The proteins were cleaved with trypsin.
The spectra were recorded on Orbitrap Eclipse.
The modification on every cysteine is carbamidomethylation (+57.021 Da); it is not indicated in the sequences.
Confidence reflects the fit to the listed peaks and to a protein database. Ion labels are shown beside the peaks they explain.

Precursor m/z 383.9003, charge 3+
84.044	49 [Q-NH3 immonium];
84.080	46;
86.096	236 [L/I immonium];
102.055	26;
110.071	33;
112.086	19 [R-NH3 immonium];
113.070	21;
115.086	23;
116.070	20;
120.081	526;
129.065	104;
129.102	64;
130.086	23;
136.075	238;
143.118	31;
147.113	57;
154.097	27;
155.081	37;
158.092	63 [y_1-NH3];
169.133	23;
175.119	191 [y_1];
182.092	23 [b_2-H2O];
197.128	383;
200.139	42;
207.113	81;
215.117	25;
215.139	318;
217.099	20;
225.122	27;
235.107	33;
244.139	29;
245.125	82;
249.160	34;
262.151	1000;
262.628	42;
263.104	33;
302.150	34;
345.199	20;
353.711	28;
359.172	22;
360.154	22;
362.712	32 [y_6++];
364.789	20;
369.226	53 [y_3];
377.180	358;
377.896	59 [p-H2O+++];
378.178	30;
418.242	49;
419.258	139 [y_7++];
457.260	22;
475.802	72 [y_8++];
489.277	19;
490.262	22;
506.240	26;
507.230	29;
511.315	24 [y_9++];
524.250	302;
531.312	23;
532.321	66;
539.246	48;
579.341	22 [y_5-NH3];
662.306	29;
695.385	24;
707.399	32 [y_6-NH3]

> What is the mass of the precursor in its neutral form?
It is 1148.679 Da, since (m/z − 1.00728) × 3 gives that value.

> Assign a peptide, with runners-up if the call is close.
QAILQARPPR (prob. 99%)

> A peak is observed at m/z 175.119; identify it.
m/z 175.119 is identified as y_1, representing the last residue (R), charge 1+.

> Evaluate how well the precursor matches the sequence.
Using the theoretical m/z of 383.8999, one obtains an error of +1.1 ppm.